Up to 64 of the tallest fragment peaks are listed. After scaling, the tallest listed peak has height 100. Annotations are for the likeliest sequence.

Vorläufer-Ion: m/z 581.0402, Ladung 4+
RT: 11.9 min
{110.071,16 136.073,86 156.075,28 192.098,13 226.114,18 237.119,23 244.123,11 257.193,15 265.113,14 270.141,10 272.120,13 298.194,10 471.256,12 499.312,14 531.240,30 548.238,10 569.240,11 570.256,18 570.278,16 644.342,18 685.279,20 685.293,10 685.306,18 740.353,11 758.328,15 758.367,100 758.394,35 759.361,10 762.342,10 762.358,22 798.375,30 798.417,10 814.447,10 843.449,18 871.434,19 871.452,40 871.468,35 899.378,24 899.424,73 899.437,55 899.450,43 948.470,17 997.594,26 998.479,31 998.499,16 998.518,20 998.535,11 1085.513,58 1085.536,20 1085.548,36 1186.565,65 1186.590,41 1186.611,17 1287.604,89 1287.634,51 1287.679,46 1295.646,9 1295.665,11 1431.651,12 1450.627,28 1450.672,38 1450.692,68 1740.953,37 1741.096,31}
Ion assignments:
m/z 156.075: y1
m/z 570.256: y4
m/z 685.293: y5
m/z 798.375: y6
m/z 899.424: y7
m/z 998.499: y8
m/z 1085.513: y9
m/z 1186.565: y10
m/z 1287.604: y11
m/z 1450.672: y12
m/z 471.256: b4
m/z 758.367: b7
m/z 871.452: b8
m/z 762.358: b14++
m/z 740.353: b7-H2O
m/z 843.449: a8
m/z 237.119: int YT-CO
m/z 265.113: int YT
m/z 110.071: immonium H
m/z 136.073: immonium Y
m/z 759.361: b7 isotope
Best hit: LNKDTGEIYTTSVTLDREEH
Probability: 0.99
Other contenders: none in contention
Modifications: none
Mass error: +5.8 ppm
Share of listed intensity explained: 44%
Bond coverage: 12 of 19
Taxon: Homo sapiens

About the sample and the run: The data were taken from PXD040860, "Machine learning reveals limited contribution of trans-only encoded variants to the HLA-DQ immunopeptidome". The sample derives from Homo sapiens. Conditions of this sample: run type: fraction series; strain: IHW09060; material: HLA-homozygous B lymphoblastoid cells; medium: RPMI with 15% fetal bovine serum and sodium pyruvate; extract: HLA-DQ-bound peptides (SPVL3 antibody affinity eluate); fraction: RP-HPLC fraction 19. No protease was used to prepare these peptides. Note that the instrument was TripleTOF 5600.